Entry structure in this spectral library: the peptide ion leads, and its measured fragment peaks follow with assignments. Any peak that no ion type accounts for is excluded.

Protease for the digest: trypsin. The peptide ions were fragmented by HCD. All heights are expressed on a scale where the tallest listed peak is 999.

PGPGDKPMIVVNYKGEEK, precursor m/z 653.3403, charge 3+
127.087 373 a2
129.103 999 y1-H2O
130.087 245 y1-NH3
136.076 261 imm(Y)
147.113 378 y1
155.082 670 b2
229.100 197 internal PM
258.145 233 y2-H2O
270.109 231 internal PGD
276.156 279 y2
327.130 289 internal GPGD
342.185 168 internal PMI
398.204 270 internal PGDK
424.183 495 b5
462.220 534 y4
552.279 517 b6
590.317 386 y5
601.984 167 y16+++
753.379 414 y6
780.373 235 b8
850.398 198 y7-NH3
867.423 897 y7
893.456 387 b9
930.982 249 y17++
966.491 864 y8
992.525 277 b10
1065.560 475 y9
1178.644 165 y10
1406.741 367 y12
Confidence: confident